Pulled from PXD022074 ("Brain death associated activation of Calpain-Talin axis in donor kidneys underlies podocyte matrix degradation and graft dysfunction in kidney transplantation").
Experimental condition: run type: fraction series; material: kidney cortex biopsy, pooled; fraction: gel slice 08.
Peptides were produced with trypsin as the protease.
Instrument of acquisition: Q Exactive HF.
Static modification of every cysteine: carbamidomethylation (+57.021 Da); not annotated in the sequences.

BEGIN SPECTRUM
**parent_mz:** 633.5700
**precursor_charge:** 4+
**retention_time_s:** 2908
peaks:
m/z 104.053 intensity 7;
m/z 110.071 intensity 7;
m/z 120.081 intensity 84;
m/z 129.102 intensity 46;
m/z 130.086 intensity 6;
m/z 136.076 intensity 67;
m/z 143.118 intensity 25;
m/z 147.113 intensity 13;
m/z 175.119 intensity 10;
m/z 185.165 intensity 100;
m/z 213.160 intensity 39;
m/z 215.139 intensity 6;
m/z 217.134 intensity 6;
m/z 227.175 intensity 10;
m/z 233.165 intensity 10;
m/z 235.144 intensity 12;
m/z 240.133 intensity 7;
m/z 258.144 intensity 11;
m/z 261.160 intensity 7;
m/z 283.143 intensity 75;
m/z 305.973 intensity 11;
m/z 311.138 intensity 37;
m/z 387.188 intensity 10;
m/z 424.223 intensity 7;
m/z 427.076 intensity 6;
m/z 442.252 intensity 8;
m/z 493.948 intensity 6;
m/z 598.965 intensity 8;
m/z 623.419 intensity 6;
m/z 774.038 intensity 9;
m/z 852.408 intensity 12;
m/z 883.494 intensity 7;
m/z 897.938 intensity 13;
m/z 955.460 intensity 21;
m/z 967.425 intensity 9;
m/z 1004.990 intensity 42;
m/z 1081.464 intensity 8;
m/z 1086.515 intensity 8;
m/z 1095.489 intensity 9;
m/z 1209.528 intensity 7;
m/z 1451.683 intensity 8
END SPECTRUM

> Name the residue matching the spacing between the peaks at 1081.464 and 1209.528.
gap=128.064; residue=glutamine (Q); residue mass=128.059

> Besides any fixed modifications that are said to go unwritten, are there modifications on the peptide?
No, nothing to report.

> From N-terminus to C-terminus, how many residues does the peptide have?
Its length is 21 residues.

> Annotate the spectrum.
147.113	y1
852.408	y7
967.425	y8
1081.464	y9
1209.528	y10
897.938	y15 2+
598.965	y15 3+
955.460	y16 2+
1004.990	y17 2+
1086.515	y18 2+
213.160	b2
129.102	y1-H2O
130.086	y1-NH3
258.144	y2-H2O
387.188	y3-H2O
185.165	a2
233.165	internal-LF-CO
261.160	internal-LF
283.143	internal-FY-CO
311.138	internal-FY
424.223	internal-LFY
120.081	immonium F
136.076	immonium Y

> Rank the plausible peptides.
VLFYVDSEKLKQNDFNSVEEK - 99%

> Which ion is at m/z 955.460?
m/z 955.460 = y16 2+; the last 16 residues (DSEKLKQNDFNSVEEK), charge 2+.

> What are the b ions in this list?
b2.

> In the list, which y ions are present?
y1, y7, y8, y9, y10, y15, y16, y17 and y18.

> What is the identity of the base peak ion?
m/z 185.165 is assigned as a2, that is, the first 2 residues (VL), charge 1+, minus CO.